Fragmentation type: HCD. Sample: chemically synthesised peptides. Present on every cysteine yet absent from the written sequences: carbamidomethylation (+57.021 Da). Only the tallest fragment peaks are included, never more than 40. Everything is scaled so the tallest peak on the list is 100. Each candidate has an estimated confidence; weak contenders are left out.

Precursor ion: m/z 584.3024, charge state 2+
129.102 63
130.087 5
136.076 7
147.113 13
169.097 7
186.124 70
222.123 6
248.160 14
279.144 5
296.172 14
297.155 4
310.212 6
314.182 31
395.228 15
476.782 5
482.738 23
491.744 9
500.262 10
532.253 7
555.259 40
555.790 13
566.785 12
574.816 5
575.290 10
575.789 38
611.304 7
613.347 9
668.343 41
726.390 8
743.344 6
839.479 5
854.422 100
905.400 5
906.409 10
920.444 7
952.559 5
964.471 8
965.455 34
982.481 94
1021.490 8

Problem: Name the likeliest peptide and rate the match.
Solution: GKQWLCFTK (99%)

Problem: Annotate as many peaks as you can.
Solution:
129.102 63 y1-H2O
130.087 5 y1-NH3
136.076 7 unknown
147.113 13 y1
169.097 7 b2-NH3
186.124 70 b2
222.123 6 unknown
248.160 14 y2
279.144 5 unknown
296.172 14 b3-H2O
297.155 4 b3-NH3
310.212 6 unknown
314.182 31 b3
395.228 15 y3
476.782 5 unknown
482.738 23 y7-H2O++
491.744 9 y7++
500.262 10 b4
532.253 7 unknown
555.259 40 y4
555.790 13 y8++
566.785 12 unknown
574.816 5 unknown
575.290 10 unknown
575.789 38 p-NH3++
611.304 7 unknown
613.347 9 b5
668.343 41 y5
726.390 8 unknown
743.344 6 unknown
839.479 5 unknown
854.422 100 y6
905.400 5 unknown
906.409 10 unknown
920.444 7 b7
952.559 5 unknown
964.471 8 y7-H2O
965.455 34 y7-NH3
982.481 94 y7
1021.490 8 b8

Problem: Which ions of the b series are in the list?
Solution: b2, b3, b4, b5, b7 and b8.